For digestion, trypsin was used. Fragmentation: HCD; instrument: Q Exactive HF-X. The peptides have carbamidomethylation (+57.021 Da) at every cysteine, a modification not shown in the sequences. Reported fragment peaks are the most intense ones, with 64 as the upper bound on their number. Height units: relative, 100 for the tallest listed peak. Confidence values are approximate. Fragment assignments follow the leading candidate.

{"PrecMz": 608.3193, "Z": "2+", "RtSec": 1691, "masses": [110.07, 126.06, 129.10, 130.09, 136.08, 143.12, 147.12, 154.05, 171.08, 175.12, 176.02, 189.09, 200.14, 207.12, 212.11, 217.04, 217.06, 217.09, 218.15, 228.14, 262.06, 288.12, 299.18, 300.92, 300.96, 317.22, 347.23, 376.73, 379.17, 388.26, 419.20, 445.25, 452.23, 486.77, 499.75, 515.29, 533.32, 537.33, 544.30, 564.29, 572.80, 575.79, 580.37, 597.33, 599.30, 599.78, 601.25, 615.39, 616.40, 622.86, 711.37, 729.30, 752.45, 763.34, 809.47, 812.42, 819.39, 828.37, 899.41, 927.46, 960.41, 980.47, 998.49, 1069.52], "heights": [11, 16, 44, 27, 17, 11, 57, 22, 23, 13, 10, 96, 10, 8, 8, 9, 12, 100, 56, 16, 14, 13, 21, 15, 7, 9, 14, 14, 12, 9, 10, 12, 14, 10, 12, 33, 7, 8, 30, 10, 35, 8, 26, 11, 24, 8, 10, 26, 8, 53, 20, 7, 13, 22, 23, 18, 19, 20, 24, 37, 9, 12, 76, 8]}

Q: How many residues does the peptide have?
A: Peptide length = 13 residues.

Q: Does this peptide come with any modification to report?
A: Yes, list deamidation on N2.

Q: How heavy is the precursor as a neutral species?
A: From (m/z − 1.00728) × 2 we get 1214.624 Da.

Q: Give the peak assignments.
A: y1 +K (147.12); y2 +A (218.15); y3 +V (317.22); y4 +A (388.26); y7 +GAV (615.39); y8 +H (752.45); y8(2+) (376.73); y9 +G (809.47); y10(2+) +Y (486.77); y11(2+) +G (515.29); y12(2+) +N(deam) (572.80); b6 (601.25); b8 +GA (729.30); b9 +V (828.37); b10 +A (899.41); b11 +V (998.49); b11(2+) (499.75); b12 +A (1069.52); y1-H2O (129.10); y1-NH3 (130.09); y2-H2O (200.14); y12-NH3(2+) (564.29); b11-H2O (980.47); internal GAV (228.14); internal GAVA (299.18); H immonium (110.07); Y immonium (136.08)

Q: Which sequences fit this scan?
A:
#1 AN(deam)GYGHGAVAVAK: confident

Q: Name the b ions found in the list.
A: b6, b8, b9, b10, b11 and b12.